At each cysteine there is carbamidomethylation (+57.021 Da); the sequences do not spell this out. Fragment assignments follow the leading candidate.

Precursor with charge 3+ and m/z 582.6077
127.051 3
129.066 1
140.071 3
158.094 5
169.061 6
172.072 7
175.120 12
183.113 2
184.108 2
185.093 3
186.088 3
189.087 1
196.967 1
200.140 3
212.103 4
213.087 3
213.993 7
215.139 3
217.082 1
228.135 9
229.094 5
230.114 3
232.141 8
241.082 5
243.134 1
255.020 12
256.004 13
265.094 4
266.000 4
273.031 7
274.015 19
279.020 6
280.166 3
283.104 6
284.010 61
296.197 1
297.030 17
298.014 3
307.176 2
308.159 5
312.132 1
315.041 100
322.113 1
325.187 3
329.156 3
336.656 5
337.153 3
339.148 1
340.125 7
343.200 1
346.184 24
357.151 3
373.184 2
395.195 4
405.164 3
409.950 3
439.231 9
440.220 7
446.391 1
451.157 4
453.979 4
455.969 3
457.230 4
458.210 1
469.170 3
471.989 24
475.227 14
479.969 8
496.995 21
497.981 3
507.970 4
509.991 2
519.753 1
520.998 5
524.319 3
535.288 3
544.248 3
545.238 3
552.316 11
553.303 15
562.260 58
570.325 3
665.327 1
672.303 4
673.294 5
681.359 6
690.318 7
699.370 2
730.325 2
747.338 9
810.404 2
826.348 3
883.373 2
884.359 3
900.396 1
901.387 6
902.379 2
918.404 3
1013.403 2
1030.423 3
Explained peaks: [(158.094, "y1-NH3"), (175.120, "y1"), (212.103, "b2-H2O"), (213.087, "b2-NH3"), (229.094, "int(GNG)"), (230.114, "b2"), (232.141, "y2"), (325.187, "b3-H2O"), (329.156, "y3-NH3"), (336.656, "y6-H2O 2+"), (337.153, "y6-NH3 2+"), (343.200, "b3"), (346.184, "y3"), (357.151, "int(GNGQ)"), (439.231, "b4-H2O"), (475.227, "y4"), (544.248, "y5-H2O"), (545.238, "y5-NH3"), (552.316, "b5-H2O"), (553.303, "b5-NH3"), (562.260, "y5"), (570.325, "b5"), (672.303, "y6-H2O"), (673.294, "y6-NH3"), (681.359, "b6-H2O"), (690.318, "y6"), (699.370, "b6"), (747.338, "y7"), (810.404, "b7-H2O"), (900.396, "y9-H2O"), (901.387, "y9-NH3"), (918.404, "y9"), (1030.423, "y10-NH3")]
Rank 1: QTLNLEEGNGQSENGR
Assignment confidence: firm, 99%
Modified residues: none; Calculated mass: 1744.7976 Da; Mass error: +2.1 ppm; Explained intensity: 35%; Cleavages seen: 12 of 15; Protein: UDP-N-acetylglucosamine transferase subunit ALG13 (ALG13, Q9NP73); Position in protein: 776-791

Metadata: The sample analysed here came from Homo sapiens. Digestion enzyme: trypsin. Method used for fragmentation: HCD.